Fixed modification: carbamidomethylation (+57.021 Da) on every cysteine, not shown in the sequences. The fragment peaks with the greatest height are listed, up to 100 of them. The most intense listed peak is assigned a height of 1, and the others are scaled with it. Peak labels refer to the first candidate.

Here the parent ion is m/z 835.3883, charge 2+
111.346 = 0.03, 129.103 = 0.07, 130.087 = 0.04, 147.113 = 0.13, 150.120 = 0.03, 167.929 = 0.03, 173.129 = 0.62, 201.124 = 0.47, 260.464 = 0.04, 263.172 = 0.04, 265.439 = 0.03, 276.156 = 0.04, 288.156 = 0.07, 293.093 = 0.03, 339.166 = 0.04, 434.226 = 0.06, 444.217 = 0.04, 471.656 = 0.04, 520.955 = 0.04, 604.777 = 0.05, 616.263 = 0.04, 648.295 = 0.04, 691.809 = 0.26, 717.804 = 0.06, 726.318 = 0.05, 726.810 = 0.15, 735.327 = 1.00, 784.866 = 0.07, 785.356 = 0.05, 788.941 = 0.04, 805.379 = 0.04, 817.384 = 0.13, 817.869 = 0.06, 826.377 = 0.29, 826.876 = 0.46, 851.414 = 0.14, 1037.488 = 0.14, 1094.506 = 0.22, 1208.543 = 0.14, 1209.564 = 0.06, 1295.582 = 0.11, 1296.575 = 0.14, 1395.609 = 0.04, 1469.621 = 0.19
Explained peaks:
* 129.10 = y1-H2O
* 130.09 = y1-NH3
* 147.11 = y1
* 173.13 = a2
* 201.12 = b2
* 276.16 = y2
* 288.16 = b3
* 434.23 = y4
* 444.22 = int(RSAE)
* 604.78 = y12++
* 616.26 = b7-NH3
* 648.30 = y13++
* 691.81 = y14++
* 726.32 = y15-H2O++
* 726.81 = y15-NH3++
* 735.33 = y15++
* 784.87 = y16++
* 826.38 = parent-H2O++
* 826.88 = parent-NH3++
* 851.41 = y8
* 1037.49 = y10
* 1094.51 = y11
* 1208.54 = y12
* 1295.58 = y13
* 1296.58 = y13 iso1
What it could be:
1. TVSSSNGGESSSRSAEK [99%]
Mods: none
Calculated monoisotopic mass: 1668.7551 Da
Backbone bonds with an ion: 11 of 16
Species: Homo sapiens
Precursor neutral mass: 1668.762 Da
Order not fixed by the main ion series: G8-E9, S10-R13, S14-A15

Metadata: Taxonomy: Homo sapiens. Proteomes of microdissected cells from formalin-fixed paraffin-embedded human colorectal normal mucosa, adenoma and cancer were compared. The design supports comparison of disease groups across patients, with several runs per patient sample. The protease used was trypsin. Spectra were acquired by HCD fragmentation.